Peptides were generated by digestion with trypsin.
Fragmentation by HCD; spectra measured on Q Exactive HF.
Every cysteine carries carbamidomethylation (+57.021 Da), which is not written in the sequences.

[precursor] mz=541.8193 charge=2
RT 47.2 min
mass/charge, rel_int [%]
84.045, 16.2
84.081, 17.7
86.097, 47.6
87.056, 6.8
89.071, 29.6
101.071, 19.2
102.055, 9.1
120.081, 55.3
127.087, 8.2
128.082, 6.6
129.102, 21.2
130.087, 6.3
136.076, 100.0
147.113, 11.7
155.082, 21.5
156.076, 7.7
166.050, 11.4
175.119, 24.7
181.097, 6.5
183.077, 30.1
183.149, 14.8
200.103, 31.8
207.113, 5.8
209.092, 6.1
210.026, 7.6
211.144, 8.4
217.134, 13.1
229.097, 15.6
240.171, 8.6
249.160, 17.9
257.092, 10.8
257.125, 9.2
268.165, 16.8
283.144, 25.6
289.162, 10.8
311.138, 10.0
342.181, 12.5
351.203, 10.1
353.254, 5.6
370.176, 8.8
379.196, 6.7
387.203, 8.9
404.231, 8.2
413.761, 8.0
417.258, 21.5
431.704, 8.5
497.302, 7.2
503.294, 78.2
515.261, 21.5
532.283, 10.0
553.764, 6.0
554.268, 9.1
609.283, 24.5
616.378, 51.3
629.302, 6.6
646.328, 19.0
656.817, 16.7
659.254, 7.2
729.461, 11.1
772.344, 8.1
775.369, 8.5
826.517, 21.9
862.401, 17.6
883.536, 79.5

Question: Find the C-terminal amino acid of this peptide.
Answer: Arginine, i.e. R.

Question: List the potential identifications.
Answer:
#1 AQGPIIGATVR - very high, 99%

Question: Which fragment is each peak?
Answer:
| m/z | ion |
|---|---|
| 84.05 | Imm-Q-NH3 |
| 86.10 | Imm-L/I |
| 101.07 | Imm-Q |
| 175.12 | y_1 |
| 183.08 | b_2-NH3 |
| 200.10 | b_2 |
| 257.13 | b_3 |
| 268.17 | int(GPI) |
| 413.76 | y_8++ |
| 497.30 | y_10-H2O++ |
| 503.29 | y_5 |
| 616.38 | y_6 |
| 729.46 | y_7 |
| 826.52 | y_8 |
| 883.54 | y_9 |

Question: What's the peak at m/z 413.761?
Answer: Ion y_8++ is the peak at m/z 413.761: the last 8 residues (PIIGATVR), charge 2+.